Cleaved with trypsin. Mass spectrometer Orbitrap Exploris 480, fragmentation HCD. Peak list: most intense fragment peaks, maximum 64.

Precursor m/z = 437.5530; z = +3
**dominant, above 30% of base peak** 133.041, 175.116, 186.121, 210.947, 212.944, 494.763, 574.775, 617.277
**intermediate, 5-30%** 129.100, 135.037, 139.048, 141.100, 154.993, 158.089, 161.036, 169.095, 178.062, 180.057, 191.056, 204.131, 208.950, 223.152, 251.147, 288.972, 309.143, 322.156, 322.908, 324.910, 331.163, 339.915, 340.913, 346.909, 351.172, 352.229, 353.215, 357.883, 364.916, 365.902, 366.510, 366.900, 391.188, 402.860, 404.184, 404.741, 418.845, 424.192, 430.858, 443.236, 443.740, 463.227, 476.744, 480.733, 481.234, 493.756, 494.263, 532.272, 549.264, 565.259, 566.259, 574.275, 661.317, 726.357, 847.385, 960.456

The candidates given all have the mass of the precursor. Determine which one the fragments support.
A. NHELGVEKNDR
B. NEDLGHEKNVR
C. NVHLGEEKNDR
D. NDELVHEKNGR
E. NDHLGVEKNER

C, which is NVHLGEEKNDR. b and y ion matches: 4 for A, 1 for B, 10 for C, 1 for D and 1 for E.

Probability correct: 0.99
Marked peaks:
m/z 158.089: y1-NH3
m/z 175.116: y1
m/z 186.121: a2
m/z 322.156: y5-H2O++
m/z 331.163: y5++
m/z 351.172: b3
m/z 366.510: y9+++
m/z 404.184: y3
m/z 424.192: y7++
m/z 480.733: y8++
m/z 532.272: y4
m/z 549.264: y9++
m/z 661.317: y5
m/z 847.385: y7
m/z 960.456: y8